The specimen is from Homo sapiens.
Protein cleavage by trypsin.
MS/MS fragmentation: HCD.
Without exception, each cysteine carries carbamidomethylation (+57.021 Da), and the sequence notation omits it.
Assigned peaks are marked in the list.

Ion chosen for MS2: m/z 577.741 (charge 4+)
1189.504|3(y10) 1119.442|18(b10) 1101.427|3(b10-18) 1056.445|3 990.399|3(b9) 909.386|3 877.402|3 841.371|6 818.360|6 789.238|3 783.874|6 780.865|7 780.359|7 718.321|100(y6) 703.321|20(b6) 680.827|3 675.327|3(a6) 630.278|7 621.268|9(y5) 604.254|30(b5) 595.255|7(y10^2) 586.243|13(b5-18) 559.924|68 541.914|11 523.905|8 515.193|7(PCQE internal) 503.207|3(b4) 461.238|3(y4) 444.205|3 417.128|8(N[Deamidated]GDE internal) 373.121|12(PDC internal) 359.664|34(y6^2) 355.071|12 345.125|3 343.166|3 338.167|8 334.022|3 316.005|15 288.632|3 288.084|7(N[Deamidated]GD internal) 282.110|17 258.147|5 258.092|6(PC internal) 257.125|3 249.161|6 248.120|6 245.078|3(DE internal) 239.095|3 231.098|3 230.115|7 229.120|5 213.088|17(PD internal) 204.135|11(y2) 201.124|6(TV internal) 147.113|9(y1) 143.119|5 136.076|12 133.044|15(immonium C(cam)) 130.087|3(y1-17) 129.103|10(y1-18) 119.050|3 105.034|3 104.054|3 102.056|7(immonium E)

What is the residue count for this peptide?
A total of 20 residues.

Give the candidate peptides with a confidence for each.
ARDCTVN[Deamidated]GDEPDCVPCQEGK (99%)

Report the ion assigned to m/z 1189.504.
mz=1189.504; ion=y10; description=the last 10 residues (PDCVPCQEGK), charge 1+